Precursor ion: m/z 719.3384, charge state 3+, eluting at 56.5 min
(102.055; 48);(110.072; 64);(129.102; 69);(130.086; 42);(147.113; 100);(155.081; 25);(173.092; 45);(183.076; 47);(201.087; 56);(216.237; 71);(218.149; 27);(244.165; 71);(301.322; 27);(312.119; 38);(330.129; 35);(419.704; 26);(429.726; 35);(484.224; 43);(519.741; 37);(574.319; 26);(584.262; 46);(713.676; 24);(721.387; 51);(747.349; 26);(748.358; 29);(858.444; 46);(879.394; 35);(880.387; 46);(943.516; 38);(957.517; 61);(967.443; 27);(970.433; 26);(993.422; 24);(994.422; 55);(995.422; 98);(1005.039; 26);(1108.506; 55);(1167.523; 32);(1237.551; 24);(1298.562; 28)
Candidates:
#1 SHRGMTPAEAEMHFLENAK (confident)
Modifications: none; Formula: C91H142N28O29S2; Calculated monoisotopic mass: 2154.9939 Da; Intensity explained: 49%; Precursor neutral mass: 2154.993 Da; Order taken from the database: S1-A8, L15-N17
Explained peaks: 147.113 [y1]; 129.102 [y1-18]; 110.072 [imm H]; 721.387 [y6]; 102.055 [imm E]; 584.262 [b11(2+)]; 858.444 [y7]; 484.224 [b9(2+)]; 130.086 [y1-17]; 312.119 [internal EAE-18]; 519.741 [b10(2+)]; 429.726 [y7(2+)]; 330.129 [internal EAE]; 879.394 [y16-18(2+)]; 1167.523 [b11]; 1298.562 [b12]; 967.443 [b9]; 218.149 [y2]; 419.704 [b8(2+)]; 574.319 [y5]

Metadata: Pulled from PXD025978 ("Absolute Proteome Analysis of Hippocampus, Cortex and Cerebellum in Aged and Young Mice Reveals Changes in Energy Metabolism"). Sample source (organism): Mus musculus. Experimental condition: strain: C57BL/10J; extract: SDS lysate, MED FASP LysC and trypsin digest. Protease for the digest: trypsin. MS2 spectra: HCD, acquired on Q Exactive HF.